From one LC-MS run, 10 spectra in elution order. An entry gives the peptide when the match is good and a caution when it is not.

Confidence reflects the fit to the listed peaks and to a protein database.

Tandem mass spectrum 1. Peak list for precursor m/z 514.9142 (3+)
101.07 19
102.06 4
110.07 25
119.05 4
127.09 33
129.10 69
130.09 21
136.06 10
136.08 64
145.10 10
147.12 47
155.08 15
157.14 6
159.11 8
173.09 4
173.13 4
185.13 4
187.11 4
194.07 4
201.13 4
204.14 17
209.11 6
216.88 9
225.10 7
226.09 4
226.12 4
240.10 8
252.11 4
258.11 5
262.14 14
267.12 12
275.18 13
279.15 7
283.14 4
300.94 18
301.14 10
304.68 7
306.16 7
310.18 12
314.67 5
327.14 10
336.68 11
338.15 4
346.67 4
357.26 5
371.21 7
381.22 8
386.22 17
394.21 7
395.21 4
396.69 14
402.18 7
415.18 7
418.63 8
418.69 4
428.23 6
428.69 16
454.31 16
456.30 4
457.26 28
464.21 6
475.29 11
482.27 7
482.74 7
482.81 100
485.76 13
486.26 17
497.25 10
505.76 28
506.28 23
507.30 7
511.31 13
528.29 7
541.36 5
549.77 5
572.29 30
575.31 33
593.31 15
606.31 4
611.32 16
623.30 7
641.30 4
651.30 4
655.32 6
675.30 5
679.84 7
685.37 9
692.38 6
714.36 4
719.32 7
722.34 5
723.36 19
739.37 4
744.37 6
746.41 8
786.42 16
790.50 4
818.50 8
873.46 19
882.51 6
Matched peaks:
147.12 y1
310.18 y2
381.22 y3
482.27 y4
611.32 y5
306.16 y5(2+)
739.37 y6
415.18 b3
675.30 b5
338.15 b5(2+)
402.18 b6(2+)
129.10 y1-H2O
130.09 y1-NH3
593.31 y5-H2O
722.34 y6-NH3
101.07 imm(Q)
102.06 imm(E)
110.07 imm(H)
136.08 imm(Y)
Sequence: YNHLM[Oxidation]QQETAYK with an M+1 precursor
Probability: 0.95
Bond coverage: 8 of 11; Species: Brochothrix thermosphacta

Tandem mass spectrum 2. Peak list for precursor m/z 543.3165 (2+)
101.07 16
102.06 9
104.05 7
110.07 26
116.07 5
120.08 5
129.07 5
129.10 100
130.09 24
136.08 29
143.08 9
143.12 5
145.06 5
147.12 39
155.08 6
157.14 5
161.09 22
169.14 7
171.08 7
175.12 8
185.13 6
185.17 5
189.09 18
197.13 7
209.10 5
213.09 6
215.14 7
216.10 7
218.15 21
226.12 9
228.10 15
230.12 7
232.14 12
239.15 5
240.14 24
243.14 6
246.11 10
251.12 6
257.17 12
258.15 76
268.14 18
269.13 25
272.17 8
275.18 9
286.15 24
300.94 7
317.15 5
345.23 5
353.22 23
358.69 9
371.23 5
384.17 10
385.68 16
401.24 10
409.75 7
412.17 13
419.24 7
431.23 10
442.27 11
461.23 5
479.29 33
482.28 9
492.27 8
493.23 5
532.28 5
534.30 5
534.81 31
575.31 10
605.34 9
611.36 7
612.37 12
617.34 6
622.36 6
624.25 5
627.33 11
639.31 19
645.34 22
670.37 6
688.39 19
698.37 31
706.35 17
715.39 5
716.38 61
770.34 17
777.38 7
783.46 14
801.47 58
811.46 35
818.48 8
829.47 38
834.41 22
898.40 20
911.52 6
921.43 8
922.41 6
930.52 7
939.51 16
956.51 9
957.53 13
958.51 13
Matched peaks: none made
Sequence: no peptide assigned

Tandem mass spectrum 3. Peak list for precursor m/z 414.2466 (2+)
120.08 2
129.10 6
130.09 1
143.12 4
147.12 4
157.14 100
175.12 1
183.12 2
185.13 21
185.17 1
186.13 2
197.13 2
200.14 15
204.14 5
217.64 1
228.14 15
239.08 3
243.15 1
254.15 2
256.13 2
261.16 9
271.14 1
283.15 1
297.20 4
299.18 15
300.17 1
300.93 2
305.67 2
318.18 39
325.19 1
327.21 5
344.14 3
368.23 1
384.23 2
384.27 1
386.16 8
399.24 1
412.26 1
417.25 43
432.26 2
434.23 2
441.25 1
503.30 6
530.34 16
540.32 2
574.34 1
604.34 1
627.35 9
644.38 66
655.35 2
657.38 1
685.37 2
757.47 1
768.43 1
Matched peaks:
175.12 y1
432.26 y4
503.30 y5
574.34 y6
657.38 y7
254.15 b3
325.19 b4
243.15 y5-H2O(2+)
143.12 a2
297.20 a4
Sequence: GIT[Dehydrated]AASLGR
Probability: 0.35

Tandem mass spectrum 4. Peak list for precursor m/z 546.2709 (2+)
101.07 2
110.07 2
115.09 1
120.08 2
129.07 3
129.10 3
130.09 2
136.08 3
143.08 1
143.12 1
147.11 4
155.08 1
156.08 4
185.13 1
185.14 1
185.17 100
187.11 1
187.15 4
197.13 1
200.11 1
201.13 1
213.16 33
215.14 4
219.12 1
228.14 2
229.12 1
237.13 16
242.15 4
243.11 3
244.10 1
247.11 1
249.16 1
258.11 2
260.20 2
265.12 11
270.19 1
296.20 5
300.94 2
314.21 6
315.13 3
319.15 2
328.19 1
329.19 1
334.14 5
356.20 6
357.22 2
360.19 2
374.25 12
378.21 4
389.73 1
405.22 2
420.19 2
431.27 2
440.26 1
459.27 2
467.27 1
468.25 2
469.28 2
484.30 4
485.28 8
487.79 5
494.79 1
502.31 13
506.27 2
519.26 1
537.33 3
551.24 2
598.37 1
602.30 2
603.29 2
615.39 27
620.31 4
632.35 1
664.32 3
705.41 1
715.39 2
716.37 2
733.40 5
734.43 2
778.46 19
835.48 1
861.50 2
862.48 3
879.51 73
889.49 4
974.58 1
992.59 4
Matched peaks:
156.08 y1
319.15 y2
420.19 y3
551.24 y4
664.32 y5
129.07 b2
200.11 b3
315.13 b4
101.07 a2
110.07 imm(H)
136.08 imm(Y)
Sequence: AGADIIMTYH
Probability: 0.90
Precursor error: +14.2 ppm; Bond coverage: 8 of 9; Species: Brochothrix thermosphacta

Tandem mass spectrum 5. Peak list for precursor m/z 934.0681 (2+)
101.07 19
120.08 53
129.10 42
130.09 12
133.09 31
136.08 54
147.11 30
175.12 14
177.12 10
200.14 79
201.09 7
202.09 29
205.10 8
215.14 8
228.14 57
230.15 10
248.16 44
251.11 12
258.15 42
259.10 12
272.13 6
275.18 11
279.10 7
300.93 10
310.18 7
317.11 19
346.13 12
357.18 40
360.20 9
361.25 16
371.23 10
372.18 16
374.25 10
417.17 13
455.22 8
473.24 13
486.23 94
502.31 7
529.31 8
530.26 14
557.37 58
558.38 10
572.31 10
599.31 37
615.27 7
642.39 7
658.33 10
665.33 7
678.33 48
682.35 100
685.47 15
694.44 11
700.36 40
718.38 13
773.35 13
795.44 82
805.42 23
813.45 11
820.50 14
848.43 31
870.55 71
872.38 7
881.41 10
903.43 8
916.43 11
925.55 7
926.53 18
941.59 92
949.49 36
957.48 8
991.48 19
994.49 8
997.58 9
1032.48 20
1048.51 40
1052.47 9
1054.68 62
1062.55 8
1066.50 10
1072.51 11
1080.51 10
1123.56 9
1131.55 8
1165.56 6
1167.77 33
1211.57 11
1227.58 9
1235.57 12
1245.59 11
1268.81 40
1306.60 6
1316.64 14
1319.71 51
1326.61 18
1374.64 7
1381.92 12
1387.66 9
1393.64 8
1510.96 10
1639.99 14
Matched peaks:
147.11 y1
248.16 y2
361.25 y3
557.37 y5
685.47 y6
870.55 y8
941.59 y9
1054.68 y10
1167.77 y11
1268.81 y12
1639.99 y15
820.50 y15(2+)
228.14 b2
357.18 b3
486.23 b4
599.31 b5
700.36 b6
813.45 b7
926.53 b8
129.10 y1-H2O
130.09 y1-NH3
230.15 y2-H2O
682.35 b6-H2O
795.44 b7-H2O
101.07 a1
200.14 a2
925.55 precursor-NH3(2+)
215.14 int(LT)
259.10 int(EE)
372.18 int(EEL)
Sequence: [Carbamidomethyl]-AVEELTLIAGQKPVITK
Probability: 0.75

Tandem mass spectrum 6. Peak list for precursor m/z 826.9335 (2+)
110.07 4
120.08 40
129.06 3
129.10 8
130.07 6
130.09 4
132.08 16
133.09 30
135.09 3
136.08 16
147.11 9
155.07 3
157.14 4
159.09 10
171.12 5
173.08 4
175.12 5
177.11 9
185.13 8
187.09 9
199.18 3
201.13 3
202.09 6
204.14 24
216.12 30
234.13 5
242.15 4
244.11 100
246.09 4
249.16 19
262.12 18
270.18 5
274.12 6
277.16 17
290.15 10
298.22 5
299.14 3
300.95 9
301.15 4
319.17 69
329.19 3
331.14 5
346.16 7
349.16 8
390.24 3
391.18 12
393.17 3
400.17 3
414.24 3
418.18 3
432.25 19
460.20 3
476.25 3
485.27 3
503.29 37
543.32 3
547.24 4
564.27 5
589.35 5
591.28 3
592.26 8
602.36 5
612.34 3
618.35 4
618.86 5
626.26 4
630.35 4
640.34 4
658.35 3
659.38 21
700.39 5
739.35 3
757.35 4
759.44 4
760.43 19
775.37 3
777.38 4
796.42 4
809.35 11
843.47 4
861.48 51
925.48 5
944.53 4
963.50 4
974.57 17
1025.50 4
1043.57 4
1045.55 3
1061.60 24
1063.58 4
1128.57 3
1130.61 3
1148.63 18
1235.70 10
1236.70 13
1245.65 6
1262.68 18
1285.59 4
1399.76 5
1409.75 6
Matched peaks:
147.11 y1
204.14 y2
319.17 y3
432.25 y4
503.29 y5
602.36 y6
659.38 y7
760.43 y8
861.48 y9
974.57 y10
1061.60 y11
1148.63 y12
1262.68 y13
1409.75 y14
244.11 b2
391.18 b3
592.26 b5
129.10 y1-H2O
130.09 y1-NH3
301.15 y3-H2O
414.24 y4-H2O
843.47 y9-H2O
1245.65 y13-NH3
216.12 a2
157.14 int(AI-CO)
171.12 int(VA)
185.13 int(AI)
201.13 int(SI)
202.09 int(NS)
234.13 int(FN-CO)
262.12 int(FN)
329.19 int(TGVA)
331.14 int(FNS-H2O)
349.16 int(FNS)
120.08 imm(F)
159.09 imm(W)
Sequence: GWFNSSITTGVAIN[Deamidated]GK
Probability: 0.99
Precursor error: +19.3 ppm; Bond coverage: 14 of 15; Species: Brochothrix thermosphacta

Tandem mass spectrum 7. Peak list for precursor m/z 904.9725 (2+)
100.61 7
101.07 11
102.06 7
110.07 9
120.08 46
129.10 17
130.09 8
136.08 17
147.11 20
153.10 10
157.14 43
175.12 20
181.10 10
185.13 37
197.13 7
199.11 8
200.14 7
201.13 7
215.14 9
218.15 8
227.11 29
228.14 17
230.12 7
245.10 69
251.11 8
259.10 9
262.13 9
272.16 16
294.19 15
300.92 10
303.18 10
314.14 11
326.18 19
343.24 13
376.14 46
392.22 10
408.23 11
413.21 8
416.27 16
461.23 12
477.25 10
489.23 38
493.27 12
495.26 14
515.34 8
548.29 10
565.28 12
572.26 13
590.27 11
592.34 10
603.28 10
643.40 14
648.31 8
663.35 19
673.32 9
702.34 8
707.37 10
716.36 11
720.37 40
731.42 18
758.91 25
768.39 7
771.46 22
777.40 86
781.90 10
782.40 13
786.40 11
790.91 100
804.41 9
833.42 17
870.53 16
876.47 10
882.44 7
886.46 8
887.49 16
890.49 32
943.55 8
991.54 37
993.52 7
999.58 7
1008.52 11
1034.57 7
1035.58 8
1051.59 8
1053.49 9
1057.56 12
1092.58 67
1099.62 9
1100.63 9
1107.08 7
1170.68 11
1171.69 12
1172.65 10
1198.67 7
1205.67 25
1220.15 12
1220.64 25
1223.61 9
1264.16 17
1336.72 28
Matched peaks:
147.11 y1
294.19 y2
408.23 y3
495.26 y4
663.35 y6
777.40 y8
890.49 y9
991.54 y10
1092.58 y11
1205.67 y12
1336.72 y13
790.91 y15(2+)
228.14 b3
603.28 b6
716.36 b7
129.10 y1-H2O
130.09 y1-NH3
477.25 y4-H2O
548.29 y5-H2O
758.91 y15-CH4SO(2+)
781.90 y15-H2O(2+)
101.07 a2
200.14 a3
272.16 int(TLG)
376.14 int(PM[Oxidation]M)
489.23 int(PM[Oxidation]ML)
590.27 int(PM[Oxidation]MLT)
120.08 imm(F)
782.40 y15-H2O(2+) iso1
Sequence: AGVPM[Oxidation]MLTTLGGPASNFK with an M+1 precursor
Probability: 0.95
Bond coverage: 12 of 17

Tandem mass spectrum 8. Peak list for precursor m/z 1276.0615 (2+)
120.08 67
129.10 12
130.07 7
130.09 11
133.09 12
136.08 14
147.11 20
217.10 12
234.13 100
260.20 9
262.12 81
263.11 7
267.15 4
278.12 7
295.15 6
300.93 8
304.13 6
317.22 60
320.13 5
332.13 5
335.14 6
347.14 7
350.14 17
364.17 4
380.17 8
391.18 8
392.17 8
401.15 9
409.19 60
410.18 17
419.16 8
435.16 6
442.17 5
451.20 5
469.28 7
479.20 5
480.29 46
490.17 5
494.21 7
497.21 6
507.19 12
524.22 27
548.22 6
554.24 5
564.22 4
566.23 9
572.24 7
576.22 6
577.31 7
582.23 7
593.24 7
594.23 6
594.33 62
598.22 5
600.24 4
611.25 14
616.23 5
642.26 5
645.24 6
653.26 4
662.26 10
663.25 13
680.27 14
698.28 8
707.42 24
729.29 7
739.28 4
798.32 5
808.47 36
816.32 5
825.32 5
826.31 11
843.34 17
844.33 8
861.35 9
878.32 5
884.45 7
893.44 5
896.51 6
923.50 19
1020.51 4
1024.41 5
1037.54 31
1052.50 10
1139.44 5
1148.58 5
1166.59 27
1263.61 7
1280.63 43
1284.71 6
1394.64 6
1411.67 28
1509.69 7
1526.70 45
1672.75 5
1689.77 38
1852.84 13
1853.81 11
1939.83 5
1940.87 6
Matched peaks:
147.11 y1
260.20 y2
317.22 y3
480.29 y4
594.33 y5
707.42 y6
808.47 y7
923.50 y8
1037.54 y9
1166.59 y10
1280.63 y11
1411.67 y12
1526.70 y13
1689.77 y14
1852.84 y15
262.12 b2
409.19 b3
524.22 b4
611.25 b5
698.28 b6
861.35 b7
129.10 y1-H2O
130.09 y1-NH3
577.31 y5-NH3
1020.51 y9-NH3
1148.58 y10-H2O
1263.61 y11-NH3
1394.64 y12-NH3
1672.75 y14-NH3
391.18 b3-H2O
392.17 b3-NH3
507.19 b4-NH3
593.24 b5-H2O
594.23 b5-NH3
680.27 b6-H2O
843.34 b7-H2O
844.33 b7-NH3
234.13 a2
263.11 int(FD)
267.15 int(FF-CO)
278.12 int(NY)
295.15 int(FF)
332.13 int(FDS-H2O)
335.14 int(NYG)
350.14 int(FDS)
442.17 int(YYD)
490.17 int(DMNE)
497.21 int(FFDS)
120.08 imm(F)
136.08 imm(Y)
Sequence: NFFDSSYYDMNENDTLNYGLK with an M+1 precursor
Probability: 0.99
Bond coverage: 19 of 20; Species: Brochothrix thermosphacta

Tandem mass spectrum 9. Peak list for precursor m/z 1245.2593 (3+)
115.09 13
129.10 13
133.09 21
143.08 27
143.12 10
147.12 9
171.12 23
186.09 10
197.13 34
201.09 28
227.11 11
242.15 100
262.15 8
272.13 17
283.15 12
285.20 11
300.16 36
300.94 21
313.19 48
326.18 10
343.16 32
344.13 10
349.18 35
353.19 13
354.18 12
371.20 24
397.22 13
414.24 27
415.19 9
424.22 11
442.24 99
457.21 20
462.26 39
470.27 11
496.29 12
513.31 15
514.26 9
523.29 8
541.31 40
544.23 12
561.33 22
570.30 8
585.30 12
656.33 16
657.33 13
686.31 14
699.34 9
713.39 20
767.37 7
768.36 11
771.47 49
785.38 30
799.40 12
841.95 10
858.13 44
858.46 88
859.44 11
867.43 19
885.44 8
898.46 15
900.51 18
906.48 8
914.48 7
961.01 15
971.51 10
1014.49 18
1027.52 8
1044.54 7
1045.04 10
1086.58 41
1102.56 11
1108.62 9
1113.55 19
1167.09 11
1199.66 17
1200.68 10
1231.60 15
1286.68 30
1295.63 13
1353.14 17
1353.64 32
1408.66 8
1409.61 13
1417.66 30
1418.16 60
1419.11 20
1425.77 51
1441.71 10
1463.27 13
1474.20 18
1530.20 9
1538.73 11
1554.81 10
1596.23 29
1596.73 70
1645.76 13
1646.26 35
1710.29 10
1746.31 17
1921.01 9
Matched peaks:
147.12 y1
262.15 y2
349.18 y3
462.26 y4
561.33 y5
771.47 y7
900.51 y8
1086.58 y10
1199.66 y11
1425.77 y13
713.39 y13(2+)
1554.81 y14
841.95 y15(2+)
906.48 y16(2+)
1044.54 y18(2+)
1295.63 y22(2+)
1353.14 y23(2+)
1417.66 y24(2+)
1474.20 y25(2+)
1538.73 y26(2+)
1596.23 y27(2+)
1645.76 y28(2+)
1710.29 y29(2+)
143.08 b2
242.15 b3
313.19 b4
442.24 b5
541.31 b6
656.33 b7
785.38 b8
898.46 b9
1027.52 b10
129.10 y1-H2O
1408.66 y24-H2O(2+)
1530.20 y26-NH3(2+)
424.22 b5-H2O
523.29 b6-H2O
767.37 b8-H2O
115.09 a2
285.20 a4
414.24 a5
513.31 a6
143.12 int(AV-CO)
171.12 int(AV)
201.09 int(AE)
227.11 int(EP)
300.16 int(VAE)
371.20 int(AVAE)
397.22 int(PELG)
415.19 int(AEVD)
1045.04 y18(2+) iso1
1353.64 y23(2+) iso1
1418.16 y24(2+) iso1
1596.73 y27(2+) iso1
1646.26 y28(2+) iso1
Sequence: AAVAEVDEIEDEEEDFEEKEPELGEEPIVLSDK with an M+2 precursor
Probability: 0.99
Bond coverage: 24 of 32; Species: Brochothrix thermosphacta

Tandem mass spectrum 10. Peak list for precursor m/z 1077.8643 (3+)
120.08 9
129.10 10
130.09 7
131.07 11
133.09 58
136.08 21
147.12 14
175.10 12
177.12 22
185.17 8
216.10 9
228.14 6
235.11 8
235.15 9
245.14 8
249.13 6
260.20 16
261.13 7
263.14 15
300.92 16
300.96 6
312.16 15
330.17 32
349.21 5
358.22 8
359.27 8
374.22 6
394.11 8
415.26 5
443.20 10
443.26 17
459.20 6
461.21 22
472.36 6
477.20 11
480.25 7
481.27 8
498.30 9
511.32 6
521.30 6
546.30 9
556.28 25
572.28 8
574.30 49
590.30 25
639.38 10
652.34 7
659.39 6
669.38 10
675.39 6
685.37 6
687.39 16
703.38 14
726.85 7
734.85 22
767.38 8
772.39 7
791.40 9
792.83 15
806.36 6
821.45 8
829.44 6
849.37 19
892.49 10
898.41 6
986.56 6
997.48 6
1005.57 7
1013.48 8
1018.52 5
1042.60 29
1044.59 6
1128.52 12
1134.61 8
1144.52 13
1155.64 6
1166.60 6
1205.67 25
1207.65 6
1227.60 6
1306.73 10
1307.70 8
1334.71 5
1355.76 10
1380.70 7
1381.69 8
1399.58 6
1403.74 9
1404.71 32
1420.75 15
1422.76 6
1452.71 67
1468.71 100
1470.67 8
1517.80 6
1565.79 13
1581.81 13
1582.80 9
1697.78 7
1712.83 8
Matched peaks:
147.12 y1
260.20 y2
359.27 y3
472.36 y4
1042.60 y10
1205.67 y11
1306.73 y12
1420.75 y13
394.11 b3
1399.58 b11
792.83 b13(2+)
849.37 b14(2+)
129.10 y1-H2O
130.09 y1-NH3
1403.74 y13-NH3
136.08 imm(Y)
Sequence: MDM[Oxidation]SLTMC[Carbamidomethyl]HLYANLLNTYGDNGNLLVLK with an M+1 precursor
Probability: 0.70
Other possibilities: M[Oxidation]DMSLTMC[Carbamidomethyl]HLYANLLNTYGDNGNLLVLK with an M+1 precursor (0.15); MDMSLTM[Oxidation]C[Carbamidomethyl]HLYANLLNTYGDNGNLLVLK with an M+1 precursor (0.05)
Species: Brochothrix thermosphacta

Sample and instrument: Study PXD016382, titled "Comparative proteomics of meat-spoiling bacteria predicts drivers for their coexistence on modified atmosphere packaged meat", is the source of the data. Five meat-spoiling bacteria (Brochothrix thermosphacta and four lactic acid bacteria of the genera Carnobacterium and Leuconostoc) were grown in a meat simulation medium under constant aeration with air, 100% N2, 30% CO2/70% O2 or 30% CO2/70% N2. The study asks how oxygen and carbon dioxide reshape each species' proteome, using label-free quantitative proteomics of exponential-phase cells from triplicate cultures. Experimental condition: material: bacterial cells; medium: meat simulation medium; time: exponential growth phase. Protease used: trypsin. Instrument: Q Exactive HF-X; fragmentation: HCD.